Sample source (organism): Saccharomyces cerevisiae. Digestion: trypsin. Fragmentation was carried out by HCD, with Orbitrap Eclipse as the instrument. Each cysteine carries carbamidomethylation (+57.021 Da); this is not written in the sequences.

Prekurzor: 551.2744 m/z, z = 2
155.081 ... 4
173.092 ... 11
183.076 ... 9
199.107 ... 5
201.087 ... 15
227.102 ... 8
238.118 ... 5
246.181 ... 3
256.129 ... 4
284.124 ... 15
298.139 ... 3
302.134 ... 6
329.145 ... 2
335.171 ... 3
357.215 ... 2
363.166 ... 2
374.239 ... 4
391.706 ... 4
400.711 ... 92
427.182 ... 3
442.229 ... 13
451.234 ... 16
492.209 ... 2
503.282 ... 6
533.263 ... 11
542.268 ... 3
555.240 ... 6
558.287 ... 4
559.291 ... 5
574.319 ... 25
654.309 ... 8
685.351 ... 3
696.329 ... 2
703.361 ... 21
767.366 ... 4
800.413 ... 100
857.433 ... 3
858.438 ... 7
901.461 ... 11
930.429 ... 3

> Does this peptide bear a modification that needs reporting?
None.

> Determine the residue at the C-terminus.
The residue is lysine (K).

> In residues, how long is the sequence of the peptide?
10 residues long.

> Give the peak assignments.
y7 (800.413); y7^2 (400.711); y5 (574.319); y6 (703.361); y8^2 (451.234); b2 (201.087); b3-H2O (284.124); y8-H2O^2 (442.229); y8 (901.461); a2 (173.092); b2-H2O (183.076); internal-PEAEQV (654.309); internal-PE (227.102); y4 (503.282); b3 (302.134); internal-PEAEQ (555.240); internal-TP (199.107); y7-H2O^2 (391.706); y3 (374.239); y6-H2O (685.351); y2 (246.181); internal-PEAE (427.182); internal-PEA (298.139); p-H2O^2 (542.268); internal-AEQ (329.145); y3-NH3 (357.215)

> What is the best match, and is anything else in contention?
EATPEAEQVK
How sure: 99%